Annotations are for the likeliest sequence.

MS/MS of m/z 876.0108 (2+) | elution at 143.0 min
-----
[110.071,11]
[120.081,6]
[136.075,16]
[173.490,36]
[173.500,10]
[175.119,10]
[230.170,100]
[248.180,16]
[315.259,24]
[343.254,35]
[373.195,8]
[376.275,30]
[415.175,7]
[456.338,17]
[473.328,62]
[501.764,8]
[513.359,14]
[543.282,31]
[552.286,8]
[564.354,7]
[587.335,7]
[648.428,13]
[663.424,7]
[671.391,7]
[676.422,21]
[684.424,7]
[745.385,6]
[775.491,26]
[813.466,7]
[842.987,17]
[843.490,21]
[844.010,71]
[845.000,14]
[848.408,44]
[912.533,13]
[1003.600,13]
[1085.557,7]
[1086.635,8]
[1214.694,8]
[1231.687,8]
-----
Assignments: y1+ = 376.275, y2+ = 473.328, b1+ = 343.254, b2+ = 456.338, b3+ = 513.359, b4+ = 676.422, b5+ = 775.491, b7+ = 1003.600, y4-CH4SO+ = 684.424, y5-CH4SO+ = 813.466, y6-CH4SO+ = 912.533, y9-CH4SO+ = 1231.687, b8-CH4SO+ = 1086.635, b9-CH4SO+ = 1214.694, a1+ = 315.259, a4+ = 648.428, precursor-CH4SO++ = 844.010, Y immonium = 136.075, cleaved tag = 230.170
Candidate: (tmt)-ILGYVVEM(ox)QPK(tmt)
ID confidence: 0.99
Calculated mass: 1750.0105 Da
Error: -2.0 ppm

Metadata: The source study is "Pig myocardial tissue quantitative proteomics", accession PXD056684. Organism(s): Sus scrofa domesticus. Experimental condition: strain: Large White; material: myocardial tissue. The peptides result from digestion with trypsin. Peptides were fragmented with HCD and the spectra were recorded on Orbitrap Fusion.